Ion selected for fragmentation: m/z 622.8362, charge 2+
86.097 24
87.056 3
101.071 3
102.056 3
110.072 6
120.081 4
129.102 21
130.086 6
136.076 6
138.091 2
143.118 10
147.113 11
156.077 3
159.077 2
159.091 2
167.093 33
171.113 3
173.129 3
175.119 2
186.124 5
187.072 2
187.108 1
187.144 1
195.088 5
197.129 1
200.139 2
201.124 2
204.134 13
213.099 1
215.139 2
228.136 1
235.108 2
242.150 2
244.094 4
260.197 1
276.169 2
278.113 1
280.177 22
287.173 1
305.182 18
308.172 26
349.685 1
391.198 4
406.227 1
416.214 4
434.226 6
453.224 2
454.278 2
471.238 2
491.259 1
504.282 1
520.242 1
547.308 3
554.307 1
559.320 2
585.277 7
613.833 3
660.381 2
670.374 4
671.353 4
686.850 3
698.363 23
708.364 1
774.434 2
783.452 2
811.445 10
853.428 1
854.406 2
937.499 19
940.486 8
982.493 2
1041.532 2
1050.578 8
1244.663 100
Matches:
* (+57.02)-HIYNLIETGK 50%
* H(+57.02)IYNLIETGK 40%
The peaks do not settle the modification site.
Fragment ions (best match):
| m/z | ion |
|---|---|
| 147.113 | y(1) |
| 204.134 | y(2) |
| 305.182 | y(3) |
| 434.226 | y(4) |
| 547.308 | y(5) |
| 774.434 | y(7) |
| 937.499 | y(8) |
| 1050.578 | y(9) |
| 195.088 | b(1) |
| 308.172 | b(2) |
| 471.238 | b(3) |
| 585.277 | b(4) |
| 698.363 | b(5) |
| 349.685 | b(5)^2 |
| 811.445 | b(6) |
| 406.227 | b(6)^2 |
| 940.486 | b(7) |
| 1041.532 | b(8) |
| 129.102 | y(1)-18 |
| 130.086 | y(1)-17 |
| 186.124 | y(2)-18 |
| 187.108 | y(2)-17 |
| 287.173 | y(3)-18 |
| 416.214 | y(4)-18 |
| 453.224 | b(3)-18 |
| 167.093 | a(1) |
| 280.177 | a(2) |
| 783.452 | a(6) |
| 613.833 | precursor-18^2 |
| 1244.663 | precursor |
| 159.077 | internal TG |
| 200.139 | internal NL-28 |
| 228.136 | internal NL |
| 278.113 | internal YN |
| 391.198 | internal IYN |
| 504.282 | internal IYNL |
| 86.097 | immonium L/I |
| 87.056 | immonium N |
| 102.056 | immonium E |
| 110.072 | immonium H |
| 136.076 | immonium Y |

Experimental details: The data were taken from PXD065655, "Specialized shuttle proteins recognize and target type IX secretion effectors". Organism of origin: Flavobacterium johnsoniae. The sample: strain: CJ1827 (streptomycin-resistant derivative of ATCC 17061); material: cell lysate; medium: Casitone Yeast Extract (CYE); extract: anti-GFP co-immunoprecipitation after DSSO cross-linking. The digestion used trypsin. The experiment used Q Exactive Plus as its mass spectrometer. Multiply charged fragments may be listed at their singly charged m/z, since the data were charge-deconvoluted.